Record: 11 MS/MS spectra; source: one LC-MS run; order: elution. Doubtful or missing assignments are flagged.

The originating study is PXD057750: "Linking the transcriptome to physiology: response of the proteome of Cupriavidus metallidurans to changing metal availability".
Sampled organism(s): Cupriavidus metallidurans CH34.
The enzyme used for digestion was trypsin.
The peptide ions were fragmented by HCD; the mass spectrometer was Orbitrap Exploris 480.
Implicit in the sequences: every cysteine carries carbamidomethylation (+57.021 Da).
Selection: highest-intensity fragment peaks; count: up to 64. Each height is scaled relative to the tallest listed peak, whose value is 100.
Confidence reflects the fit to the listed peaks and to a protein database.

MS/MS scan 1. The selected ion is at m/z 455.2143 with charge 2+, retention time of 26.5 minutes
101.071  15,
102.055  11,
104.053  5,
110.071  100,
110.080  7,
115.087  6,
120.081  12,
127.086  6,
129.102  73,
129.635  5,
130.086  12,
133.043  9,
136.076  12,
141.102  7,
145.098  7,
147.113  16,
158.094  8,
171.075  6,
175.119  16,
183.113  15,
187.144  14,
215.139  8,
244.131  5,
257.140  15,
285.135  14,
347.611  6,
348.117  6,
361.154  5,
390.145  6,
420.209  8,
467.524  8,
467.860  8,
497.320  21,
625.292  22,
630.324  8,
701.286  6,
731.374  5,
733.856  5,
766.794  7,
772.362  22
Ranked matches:
1. HFSEFSR, 0.30
Labelled peaks:
* 102.055 = E immonium
* 110.071 = H immonium
* 120.081 = F immonium
* 158.094 = y1-NH3
* 175.119 = y1
* 257.140 = a2
* 285.135 = b2
* 625.292 = y5
* 772.362 = y6

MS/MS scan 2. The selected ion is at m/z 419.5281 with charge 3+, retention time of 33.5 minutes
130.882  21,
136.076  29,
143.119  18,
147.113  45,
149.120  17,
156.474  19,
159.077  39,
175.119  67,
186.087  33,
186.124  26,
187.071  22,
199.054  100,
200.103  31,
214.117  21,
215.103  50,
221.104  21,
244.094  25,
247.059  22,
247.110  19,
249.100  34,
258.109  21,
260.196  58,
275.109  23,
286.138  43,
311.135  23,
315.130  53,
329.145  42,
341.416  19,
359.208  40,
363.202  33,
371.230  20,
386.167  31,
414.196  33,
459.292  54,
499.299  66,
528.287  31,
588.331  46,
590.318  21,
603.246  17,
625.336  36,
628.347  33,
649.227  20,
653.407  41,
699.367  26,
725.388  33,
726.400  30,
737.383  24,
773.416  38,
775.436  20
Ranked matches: no confident match

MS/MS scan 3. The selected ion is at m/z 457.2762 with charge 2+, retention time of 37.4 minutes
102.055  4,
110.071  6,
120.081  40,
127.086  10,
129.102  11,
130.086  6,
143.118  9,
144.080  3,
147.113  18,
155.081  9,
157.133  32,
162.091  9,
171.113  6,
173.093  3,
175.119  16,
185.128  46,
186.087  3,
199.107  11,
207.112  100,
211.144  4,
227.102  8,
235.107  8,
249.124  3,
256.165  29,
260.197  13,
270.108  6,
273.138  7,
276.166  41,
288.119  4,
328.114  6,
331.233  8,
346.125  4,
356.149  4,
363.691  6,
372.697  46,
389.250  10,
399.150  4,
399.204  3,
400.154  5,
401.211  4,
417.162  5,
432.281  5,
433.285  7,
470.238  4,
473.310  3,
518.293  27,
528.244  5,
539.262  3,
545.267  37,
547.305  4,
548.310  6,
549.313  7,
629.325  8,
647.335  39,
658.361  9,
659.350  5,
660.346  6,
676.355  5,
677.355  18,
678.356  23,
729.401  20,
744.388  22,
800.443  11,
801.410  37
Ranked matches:
1. LAANAAAALK, 0.75
Labelled peaks:
* 129.102 = y1-H2O
* 130.086 = y1-NH3
* 147.113 = y1
* 157.133 = a2
* 185.128 = b2
* 256.165 = b3
* 260.197 = y2
* 331.233 = y3
* 473.310 = y5
Probable co-eluting peptide: LGPEEITR [z=2] - b2 171.113, y1 175.119, y2 276.166, y3 389.250, y4 518.293, y5 647.335, y6 744.388, y7 801.410

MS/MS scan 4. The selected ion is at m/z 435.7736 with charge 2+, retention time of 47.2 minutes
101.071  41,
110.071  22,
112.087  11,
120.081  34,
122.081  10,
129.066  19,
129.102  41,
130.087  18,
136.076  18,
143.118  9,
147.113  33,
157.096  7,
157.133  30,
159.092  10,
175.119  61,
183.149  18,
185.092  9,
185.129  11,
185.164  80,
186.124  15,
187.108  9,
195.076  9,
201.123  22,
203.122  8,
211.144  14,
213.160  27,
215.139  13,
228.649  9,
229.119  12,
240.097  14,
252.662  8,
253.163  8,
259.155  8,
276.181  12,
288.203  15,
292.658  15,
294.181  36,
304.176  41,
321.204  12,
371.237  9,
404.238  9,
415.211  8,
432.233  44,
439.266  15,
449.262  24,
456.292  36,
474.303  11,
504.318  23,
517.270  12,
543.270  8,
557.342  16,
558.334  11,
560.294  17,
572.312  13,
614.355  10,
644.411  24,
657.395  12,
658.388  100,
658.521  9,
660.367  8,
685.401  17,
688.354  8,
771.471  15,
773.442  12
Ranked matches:
1. VLTTPALR, 0.95
Mass error: -0.9 ppm
Bond coverage: 6 of 7
Labelled peaks:
* 112.087 = R-NH3 immonium
* 175.119 = y1
* 185.164 = a2
* 213.160 = b2
* 228.649 = y4++
* 288.203 = y2
* 439.266 = y4-NH3
* 456.292 = y4
* 557.342 = y5
* 658.388 = y6
* 771.471 = y7
Probable co-eluting peptide: RFQQQNPLFK [z=3] - y1 147.113, y2 294.181, b2 304.176, b3 432.233, y4 504.318, b4 560.294, b5 688.354

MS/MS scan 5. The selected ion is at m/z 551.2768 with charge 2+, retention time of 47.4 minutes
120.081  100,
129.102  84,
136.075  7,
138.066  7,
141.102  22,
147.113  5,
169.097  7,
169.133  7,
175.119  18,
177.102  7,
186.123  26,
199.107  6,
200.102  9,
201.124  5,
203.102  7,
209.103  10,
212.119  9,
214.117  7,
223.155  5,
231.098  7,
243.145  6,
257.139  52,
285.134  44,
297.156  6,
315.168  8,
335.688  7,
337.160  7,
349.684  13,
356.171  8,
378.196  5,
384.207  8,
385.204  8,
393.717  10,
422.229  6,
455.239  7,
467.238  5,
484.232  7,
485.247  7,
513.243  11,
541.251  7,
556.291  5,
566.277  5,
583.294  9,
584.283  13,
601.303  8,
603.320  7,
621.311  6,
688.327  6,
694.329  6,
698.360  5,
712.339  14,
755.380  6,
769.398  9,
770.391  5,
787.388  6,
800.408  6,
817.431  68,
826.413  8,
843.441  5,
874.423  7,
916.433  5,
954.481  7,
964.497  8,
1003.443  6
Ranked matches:
1. HFFPDVSPR, 0.25
Labelled peaks:
* 120.081 = F immonium
* 175.119 = y1
* 257.139 = a2
* 285.134 = b2
* 800.408 = y7-NH3
* 817.431 = y7
* 964.497 = y8

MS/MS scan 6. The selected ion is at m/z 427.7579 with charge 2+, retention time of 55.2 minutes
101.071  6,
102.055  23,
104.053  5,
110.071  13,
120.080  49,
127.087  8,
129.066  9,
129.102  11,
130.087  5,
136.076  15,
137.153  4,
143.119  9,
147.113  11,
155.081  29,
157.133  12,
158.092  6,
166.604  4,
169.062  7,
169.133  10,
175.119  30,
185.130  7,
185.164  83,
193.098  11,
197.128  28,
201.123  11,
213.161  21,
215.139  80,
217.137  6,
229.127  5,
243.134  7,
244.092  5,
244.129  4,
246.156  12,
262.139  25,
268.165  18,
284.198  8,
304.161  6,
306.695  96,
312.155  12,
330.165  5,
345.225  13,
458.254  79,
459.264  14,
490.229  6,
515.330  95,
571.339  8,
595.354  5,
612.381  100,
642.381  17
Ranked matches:
1. ELPGLVAR, 0.85
Mass error: -1.1 ppm
Bond coverage: 5 of 7
Labelled peaks:
* 102.055 = a1
* 127.087 = int. PG-CO
* 155.081 = int. PG
* 158.092 = y1-NH3
* 175.119 = y1
* 185.164 = int. LV-CO
* 213.161 = int. LV
* 215.139 = a2
* 229.127 = y2-NH3
* 243.134 = b2
* 246.156 = y2
* 268.165 = int. LPG
* 284.198 = int. LVA
* 306.695 = y6++
* 345.225 = y3
* 515.330 = y5
* 595.354 = y6-NH3
* 612.381 = y6

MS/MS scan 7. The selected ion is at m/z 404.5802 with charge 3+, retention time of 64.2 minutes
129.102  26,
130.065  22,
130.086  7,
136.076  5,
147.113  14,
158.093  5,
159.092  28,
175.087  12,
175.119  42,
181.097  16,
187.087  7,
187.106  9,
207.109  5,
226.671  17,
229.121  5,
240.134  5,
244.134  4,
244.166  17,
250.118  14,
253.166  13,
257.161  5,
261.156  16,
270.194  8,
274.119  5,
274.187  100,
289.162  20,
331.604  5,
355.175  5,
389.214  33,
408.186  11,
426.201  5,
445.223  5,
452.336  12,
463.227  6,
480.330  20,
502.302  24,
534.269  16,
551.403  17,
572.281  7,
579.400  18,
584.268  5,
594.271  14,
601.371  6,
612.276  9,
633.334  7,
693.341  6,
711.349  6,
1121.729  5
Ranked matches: no confident match

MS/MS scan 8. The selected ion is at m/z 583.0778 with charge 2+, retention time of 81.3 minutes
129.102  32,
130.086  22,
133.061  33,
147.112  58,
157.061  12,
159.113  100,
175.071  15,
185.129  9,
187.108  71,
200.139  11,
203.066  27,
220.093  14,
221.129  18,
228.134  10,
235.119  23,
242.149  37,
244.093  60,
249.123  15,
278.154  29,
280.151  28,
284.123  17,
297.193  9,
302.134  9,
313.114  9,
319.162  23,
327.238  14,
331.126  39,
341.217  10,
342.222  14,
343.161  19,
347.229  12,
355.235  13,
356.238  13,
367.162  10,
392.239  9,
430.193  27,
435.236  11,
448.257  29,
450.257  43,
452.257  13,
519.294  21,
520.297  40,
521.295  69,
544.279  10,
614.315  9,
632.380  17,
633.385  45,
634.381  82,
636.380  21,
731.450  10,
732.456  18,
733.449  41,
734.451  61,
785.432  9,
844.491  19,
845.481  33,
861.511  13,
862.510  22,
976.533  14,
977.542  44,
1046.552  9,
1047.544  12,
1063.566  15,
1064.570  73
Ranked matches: not identified

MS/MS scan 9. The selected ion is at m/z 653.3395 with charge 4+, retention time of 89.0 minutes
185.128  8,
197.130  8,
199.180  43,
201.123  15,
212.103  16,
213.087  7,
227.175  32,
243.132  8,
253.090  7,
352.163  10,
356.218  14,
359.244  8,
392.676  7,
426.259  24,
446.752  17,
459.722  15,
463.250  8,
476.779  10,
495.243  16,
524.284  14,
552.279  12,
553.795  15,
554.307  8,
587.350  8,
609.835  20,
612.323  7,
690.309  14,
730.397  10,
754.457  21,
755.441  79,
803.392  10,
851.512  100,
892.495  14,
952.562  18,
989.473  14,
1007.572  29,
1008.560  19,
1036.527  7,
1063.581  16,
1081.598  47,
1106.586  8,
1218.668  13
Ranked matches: unassigned

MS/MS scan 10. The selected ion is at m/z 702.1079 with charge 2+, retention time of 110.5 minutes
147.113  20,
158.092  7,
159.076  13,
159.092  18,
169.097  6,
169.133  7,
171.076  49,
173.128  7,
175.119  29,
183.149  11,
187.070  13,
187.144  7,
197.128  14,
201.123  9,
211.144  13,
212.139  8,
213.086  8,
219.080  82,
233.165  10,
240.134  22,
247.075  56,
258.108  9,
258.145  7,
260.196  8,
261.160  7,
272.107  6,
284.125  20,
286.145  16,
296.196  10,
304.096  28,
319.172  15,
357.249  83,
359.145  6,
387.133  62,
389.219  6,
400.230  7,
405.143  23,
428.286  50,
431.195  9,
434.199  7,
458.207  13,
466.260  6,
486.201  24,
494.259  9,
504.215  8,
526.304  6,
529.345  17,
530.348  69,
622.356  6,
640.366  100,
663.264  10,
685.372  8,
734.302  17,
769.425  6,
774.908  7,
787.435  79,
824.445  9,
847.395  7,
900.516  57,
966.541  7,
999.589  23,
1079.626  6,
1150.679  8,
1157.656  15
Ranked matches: unknown
Some peaks fit a peptide that may have been co-isolated: DMGTVIFPDAPLK [z=2] - y1 147.113, b2 247.075, y2 260.196, b3 304.096, y3 357.249, b4 405.143, y4 428.286, b5 504.215, y6 640.366, y7 787.435, y8 900.516, y9 999.589, y11 1157.656

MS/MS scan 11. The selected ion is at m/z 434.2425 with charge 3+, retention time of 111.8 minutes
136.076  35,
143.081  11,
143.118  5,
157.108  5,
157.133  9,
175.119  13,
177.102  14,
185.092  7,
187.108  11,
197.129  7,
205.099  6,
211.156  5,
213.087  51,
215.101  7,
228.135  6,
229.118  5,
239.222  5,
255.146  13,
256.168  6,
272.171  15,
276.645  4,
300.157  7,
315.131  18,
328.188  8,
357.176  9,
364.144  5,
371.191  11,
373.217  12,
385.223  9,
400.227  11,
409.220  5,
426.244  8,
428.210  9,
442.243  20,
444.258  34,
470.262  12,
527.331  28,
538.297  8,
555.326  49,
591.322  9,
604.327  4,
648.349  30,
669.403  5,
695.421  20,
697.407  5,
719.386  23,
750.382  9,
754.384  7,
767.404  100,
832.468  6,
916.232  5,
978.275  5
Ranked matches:
1. IDGRVGVWVGSR, 0.40
Labelled peaks:
* 157.108 = y1-H2O
* 175.119 = y1
* 229.118 = b2
* 400.227 = y4-H2O
* 442.243 = b4
* 604.327 = y5
* 669.403 = a7
* 697.407 = b7